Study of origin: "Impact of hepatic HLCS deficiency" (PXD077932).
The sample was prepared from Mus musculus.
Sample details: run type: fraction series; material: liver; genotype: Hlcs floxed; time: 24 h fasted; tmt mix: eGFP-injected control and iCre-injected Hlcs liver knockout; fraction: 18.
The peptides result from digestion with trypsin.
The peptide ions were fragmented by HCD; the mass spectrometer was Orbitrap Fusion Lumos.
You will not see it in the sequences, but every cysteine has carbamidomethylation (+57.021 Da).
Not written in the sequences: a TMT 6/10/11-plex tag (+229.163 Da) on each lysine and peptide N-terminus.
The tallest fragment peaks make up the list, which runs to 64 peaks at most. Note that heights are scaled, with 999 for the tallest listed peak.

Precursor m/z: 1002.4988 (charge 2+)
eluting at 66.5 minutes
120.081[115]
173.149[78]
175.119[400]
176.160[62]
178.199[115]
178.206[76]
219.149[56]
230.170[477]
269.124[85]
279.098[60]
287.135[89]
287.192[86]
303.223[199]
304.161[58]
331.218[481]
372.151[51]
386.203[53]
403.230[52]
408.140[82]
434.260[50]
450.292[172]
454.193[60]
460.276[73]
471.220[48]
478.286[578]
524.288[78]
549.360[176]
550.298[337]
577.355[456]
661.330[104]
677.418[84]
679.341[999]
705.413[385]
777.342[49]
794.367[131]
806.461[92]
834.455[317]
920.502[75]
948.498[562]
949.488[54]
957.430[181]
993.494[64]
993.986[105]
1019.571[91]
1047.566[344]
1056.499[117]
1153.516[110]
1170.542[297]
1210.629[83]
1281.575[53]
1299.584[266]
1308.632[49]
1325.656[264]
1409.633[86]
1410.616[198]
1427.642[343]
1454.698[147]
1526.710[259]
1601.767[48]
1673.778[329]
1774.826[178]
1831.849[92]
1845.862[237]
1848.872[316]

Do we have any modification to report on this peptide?
No, none.

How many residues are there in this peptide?
14 amino acid residues.

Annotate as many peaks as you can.
m/z 175.119: y1 +R
m/z 304.161: y2 +E
m/z 403.230: y3 +V
m/z 550.298: y4 +F
m/z 679.341: y5 +E
m/z 794.367: y6 +D
m/z 957.430: y7 +Y
m/z 1056.499: y8 +V
m/z 1170.542: y9 +N
m/z 1299.584: y10 +E
m/z 1427.642: y11 +Q
m/z 1526.710: y12 +V
m/z 1673.778: y13 +F
m/z 331.218: b1 +T
m/z 478.286: b2 +F
m/z 577.355: b3 +V
m/z 705.413: b4 +Q
m/z 834.455: b5 +E
m/z 948.498: b6 +N
m/z 1047.566: b7 +V
m/z 1210.629: b8 +Y
m/z 1325.656: b9 +D
m/z 1454.698: b10 +E
m/z 1601.767: b11 +F
m/z 287.135: y2-NH3
m/z 386.203: y3-NH3
m/z 661.330: y5-H2O
m/z 777.342: y6-NH3
m/z 1153.516: y9-NH3
m/z 1281.575: y10-H2O
m/z 1409.633: y11-H2O
m/z 1410.616: y11-NH3
m/z 460.276: b2-H2O
m/z 1308.632: b9-NH3
m/z 303.223: a1
m/z 450.292: a2
m/z 549.360: a3
m/z 677.418: a4
m/z 806.461: a5
m/z 920.502: a6
m/z 1019.571: a7
m/z 993.494: precursor-H2O(2+)
m/z 993.986: precursor-NH3(2+)
m/z 279.098: internal-YD
m/z 372.151: internal-QEN
m/z 408.140: internal-YDE
m/z 471.220: internal-VQEN
m/z 120.081: F immonium
m/z 230.170: intact tag

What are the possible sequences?
TFVQENVYDEFVER, 0.99

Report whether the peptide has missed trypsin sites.
None present.

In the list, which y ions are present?
y1, y2, y3, y4, y5, y6, y7, y8, y9, y10, y11, y12 and y13.